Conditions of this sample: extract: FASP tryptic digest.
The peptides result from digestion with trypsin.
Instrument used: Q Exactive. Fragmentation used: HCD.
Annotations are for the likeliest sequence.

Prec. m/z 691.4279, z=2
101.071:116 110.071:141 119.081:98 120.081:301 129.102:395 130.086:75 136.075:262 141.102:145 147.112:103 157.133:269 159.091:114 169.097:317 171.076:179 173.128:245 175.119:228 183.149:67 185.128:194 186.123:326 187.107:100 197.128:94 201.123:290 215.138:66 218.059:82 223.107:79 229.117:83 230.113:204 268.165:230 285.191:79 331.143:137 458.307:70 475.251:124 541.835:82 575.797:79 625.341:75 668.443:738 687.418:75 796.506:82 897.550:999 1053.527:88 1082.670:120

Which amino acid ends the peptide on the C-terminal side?
Arginine (R).

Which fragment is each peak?
175.119 → y1+
458.307 → y4+
687.418 → y6+
897.550 → y8+
1082.670 → y9+
541.835 → y9++
201.123 → b2+
173.128 → a2+
101.071 → imm(Q)

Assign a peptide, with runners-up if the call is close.
SLVK[Carbamidomethyl]PITQLLGR
Chance of being right: 90%

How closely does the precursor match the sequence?
The calculated m/z is 691.4299, so the error is -2.9 ppm.

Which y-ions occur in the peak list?
y1, y4, y6, y8 and y9.

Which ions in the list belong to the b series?
b2.